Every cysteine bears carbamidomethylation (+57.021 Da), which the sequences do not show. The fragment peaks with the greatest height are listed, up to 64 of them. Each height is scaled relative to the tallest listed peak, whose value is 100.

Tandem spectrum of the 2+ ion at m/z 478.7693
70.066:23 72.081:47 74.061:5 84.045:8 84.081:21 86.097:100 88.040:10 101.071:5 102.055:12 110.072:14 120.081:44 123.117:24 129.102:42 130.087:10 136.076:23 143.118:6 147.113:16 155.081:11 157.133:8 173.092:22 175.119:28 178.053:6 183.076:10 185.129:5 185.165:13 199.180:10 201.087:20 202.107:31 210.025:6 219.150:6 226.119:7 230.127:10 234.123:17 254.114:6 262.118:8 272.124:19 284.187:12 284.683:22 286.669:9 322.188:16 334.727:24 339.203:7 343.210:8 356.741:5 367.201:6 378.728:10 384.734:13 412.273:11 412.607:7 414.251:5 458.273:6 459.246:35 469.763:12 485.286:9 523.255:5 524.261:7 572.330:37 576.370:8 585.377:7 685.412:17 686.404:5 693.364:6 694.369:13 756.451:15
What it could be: {"EAALLHFR": "high"}
Precursor mass error: +0.1 ppm
Bonds covered: 7 of 7
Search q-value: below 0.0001
Precursor neutral mass: 955.524 Da
Peak labels: 86.097: imm. L/I, 120.081: imm. F, 572.330: y4, 459.246: y3, 175.119: y1, 173.092: a2, 201.087: b2, 272.124: b3, 685.412: y5, 322.188: y2, 756.451: y6, 110.072: imm. H, 469.763: precursor-H2O^2, 102.055: a1, 183.076: b2-H2O, 378.728: y6^2, 286.669: y4^2, 84.045: imm. E-H2O, 343.210: y5^2, 157.133: int AL-CO, 367.201: b4-H2O, 254.114: b3-H2O, 414.251: y7^2, 185.129: int AL

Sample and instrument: In terms of species, the sample is from Ectocarpus siliculosus. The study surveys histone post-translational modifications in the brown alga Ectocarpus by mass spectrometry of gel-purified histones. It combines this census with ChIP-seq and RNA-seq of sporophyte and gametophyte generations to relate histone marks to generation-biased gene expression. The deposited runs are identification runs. Recorded for this sample: strain: Ec32; material: histones from isolated nuclei; extract: acid-extracted histones, SDS-PAGE gel band, protease digest. Proteolysis: trypsin. Acquired on Q Exactive HF-X with HCD.